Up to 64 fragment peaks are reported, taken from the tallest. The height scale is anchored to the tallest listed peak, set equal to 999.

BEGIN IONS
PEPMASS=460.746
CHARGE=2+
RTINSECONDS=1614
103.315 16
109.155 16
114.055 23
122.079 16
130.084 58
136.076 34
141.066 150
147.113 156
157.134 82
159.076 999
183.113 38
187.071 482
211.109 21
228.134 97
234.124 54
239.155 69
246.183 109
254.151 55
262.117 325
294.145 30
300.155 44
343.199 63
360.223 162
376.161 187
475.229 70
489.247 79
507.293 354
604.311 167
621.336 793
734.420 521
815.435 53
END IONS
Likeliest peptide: DALNFNVK
How sure: near certain, 99%
Alternative assignments: -
Chemical formula: C41H65N11O13 | Monoisotopic mass: 919.4763 Da | Bond coverage: 6 of 7 | Order not fixed by the main ion series: D1-A2
Marked peaks:
y1	147.113
y2	246.183
y3	360.223
y4	507.293
y4++	254.151
y5	621.336
y6	734.420
b2	187.071
b3	300.155
y3-NH3	343.199
y5-NH3	604.311
a2	159.076
int(LN)	228.134
int(NF-CO)	234.124
int(NF)	262.117
int(NFN)	376.161
int(NFNV)	475.229
int(LNFN)	489.247

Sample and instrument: The proteins underwent trypsin digestion.